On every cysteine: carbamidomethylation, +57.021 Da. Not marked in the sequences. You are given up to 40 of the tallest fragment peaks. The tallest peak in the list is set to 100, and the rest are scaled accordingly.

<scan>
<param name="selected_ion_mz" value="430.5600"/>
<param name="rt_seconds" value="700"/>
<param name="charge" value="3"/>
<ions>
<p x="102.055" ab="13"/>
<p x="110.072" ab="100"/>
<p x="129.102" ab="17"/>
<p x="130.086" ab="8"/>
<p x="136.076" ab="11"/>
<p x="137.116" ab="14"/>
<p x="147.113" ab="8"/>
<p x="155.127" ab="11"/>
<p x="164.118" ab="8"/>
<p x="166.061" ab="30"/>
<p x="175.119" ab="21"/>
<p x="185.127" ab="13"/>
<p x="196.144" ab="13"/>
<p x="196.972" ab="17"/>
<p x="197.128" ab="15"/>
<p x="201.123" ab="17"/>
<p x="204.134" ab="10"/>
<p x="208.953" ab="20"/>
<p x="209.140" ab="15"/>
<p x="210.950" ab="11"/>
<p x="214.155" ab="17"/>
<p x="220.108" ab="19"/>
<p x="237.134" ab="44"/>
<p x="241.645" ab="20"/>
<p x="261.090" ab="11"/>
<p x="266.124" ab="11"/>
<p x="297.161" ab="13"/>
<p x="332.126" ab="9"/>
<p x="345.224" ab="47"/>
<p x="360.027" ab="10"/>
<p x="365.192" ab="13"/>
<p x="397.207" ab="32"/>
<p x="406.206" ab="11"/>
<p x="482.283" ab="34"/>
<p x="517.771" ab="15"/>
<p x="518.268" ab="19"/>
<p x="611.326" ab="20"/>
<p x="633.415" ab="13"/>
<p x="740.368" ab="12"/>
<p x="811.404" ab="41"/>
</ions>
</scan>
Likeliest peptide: VHQIAEEHGLR selected as M+1 [highly likely]
PTMs: none
Formula: C55H89N19O17
Calculated monoisotopic mass: 1287.6684 Da
From protein: DNA-binding protein SMUBP-2 (IGHMBP2, P38935)
Protein positions: 758-768
Ion assignments:
immonium E	102.055
immonium H	110.072
y1	175.119
int(IA)	185.127
a2	209.140
b2	237.134
y4^2	241.645
int(HQ)	266.124
y5-H2O^2	297.161
y3	345.224
b3	365.192
y10^3	397.207
y7^2	406.206
y4	482.283
y9-H2O^2	517.771
y9-NH3^2	518.268
y5	611.326
y6	740.368
y7	811.404

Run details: The biological source of the sample is Homo sapiens. Sample details: strain: HEK293; material: cells; extract: total proteome; method: SILAC labelling; fraction: 13. The digestion used trypsin. Fragmented by HCD.